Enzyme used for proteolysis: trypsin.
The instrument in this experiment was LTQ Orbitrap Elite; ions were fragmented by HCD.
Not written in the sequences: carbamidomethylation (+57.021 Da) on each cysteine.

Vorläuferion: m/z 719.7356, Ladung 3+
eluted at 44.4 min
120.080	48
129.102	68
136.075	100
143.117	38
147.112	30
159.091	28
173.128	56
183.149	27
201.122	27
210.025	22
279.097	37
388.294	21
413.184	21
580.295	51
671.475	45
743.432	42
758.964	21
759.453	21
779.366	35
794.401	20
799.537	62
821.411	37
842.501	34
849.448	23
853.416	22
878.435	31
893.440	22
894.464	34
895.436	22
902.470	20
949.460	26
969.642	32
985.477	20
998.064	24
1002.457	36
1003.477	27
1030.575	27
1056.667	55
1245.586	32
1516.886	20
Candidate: YDFSKPYTVSGIQALVLKK (secure)
Mods: none
Chemical formula: C102H161N23O28
Monoisotopic mass: 2156.1881 Da
Precursor error: -1.5 ppm
Bond coverage: 10 of 18
Neutral mass: 2156.185 Da
Stretches of unproven order: Y1-D2, F3-K5, P6-T8, A14-V16, L17-K18
Ion assignments:
136.075 immonium Y
129.102 y1-H2O
799.537 y7
1056.667 y10
120.080 immonium F
671.475 y6
279.097 b2
1002.457 b8
1245.586 b11
969.642 y9
147.112 y1
388.294 y3
758.964 y14 2+
1516.886 y14